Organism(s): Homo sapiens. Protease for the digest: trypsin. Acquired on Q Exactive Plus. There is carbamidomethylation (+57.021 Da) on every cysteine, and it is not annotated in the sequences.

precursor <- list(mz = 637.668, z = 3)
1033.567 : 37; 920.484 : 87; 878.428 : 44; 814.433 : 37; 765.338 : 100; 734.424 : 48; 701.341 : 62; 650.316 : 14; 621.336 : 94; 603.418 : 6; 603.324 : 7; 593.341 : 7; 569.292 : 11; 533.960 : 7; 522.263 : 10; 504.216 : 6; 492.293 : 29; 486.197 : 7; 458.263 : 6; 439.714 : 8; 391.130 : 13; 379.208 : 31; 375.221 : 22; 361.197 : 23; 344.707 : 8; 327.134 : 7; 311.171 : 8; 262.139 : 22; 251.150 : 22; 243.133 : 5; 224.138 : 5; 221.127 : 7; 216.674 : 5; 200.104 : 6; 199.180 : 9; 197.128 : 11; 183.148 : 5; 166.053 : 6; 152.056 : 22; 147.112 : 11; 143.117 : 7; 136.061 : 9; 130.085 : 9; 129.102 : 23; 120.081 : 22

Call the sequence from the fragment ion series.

Precursor: m/z 637.668; charge: 3+; neutral mass: 1909.982 Da.

y ions read from the C-terminal end; the starting point is water plus a proton (19.018):
y1 147.112: +128.094 = K
y2 262.139: +115.027 = D
y3 375.221: +113.082 = L/I
y4 522.263: +147.042 = M(+15.99)
y5 650.316: +128.053 = Q
y6 765.338: +115.022 = D
y7 878.428: +113.090 = L/I
Step from the last y ion to MH+: 1032.56 = an unresolved gap

Starting from a proton (1.007), the b series reads from the N-terminus:
b2 251.150: +250.143 = a gap consistent with H + L/I
b3 379.208: +128.058 = Q
b4 492.293: +113.085 = L/I
b5 621.336: +129.043 = E
b6 734.424: +113.088 = L/I
b(n) 920.484: +186.060 = a gap consistent with W, or A + D, or E + G
b(n) 1033.567: +113.083 = L/I

Together the steps give <gap 250.143>QLEL<gap 186.060>LLDQM[Oxidation]LDK, with each open stretch written as its mass. Any L could be I.

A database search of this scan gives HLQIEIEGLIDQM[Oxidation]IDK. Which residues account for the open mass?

- HL: calculated 250.143, observed 250.143
- EG: calculated 186.064, observed 186.060
Whole peptide: calculated 1909.982 Da, measured 1909.982.

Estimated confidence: secure
Fragment annotation:
129.10 y_1-H2O
130.09 y_1-NH3
147.11 y_1
243.13 internal IE
251.15 b_2
262.14 y_2
311.17 b_5²⁺
361.20 b_3-H2O
375.22 y_3
379.21 b_3
391.13 internal DQM[Oxidation]
439.71 y_7²⁺
458.26 y_4-CH4SO
492.29 b_4
504.22 internal IDQM[Oxidation]
522.26 y_4
593.34 a_5
603.32 b_5-H2O
621.34 b_5
650.32 y_5
701.34 y_6-CH4SO
734.42 b_6
765.34 y_6
814.43 y_7-CH4SO
878.43 y_7
920.48 b_8
1033.57 b_9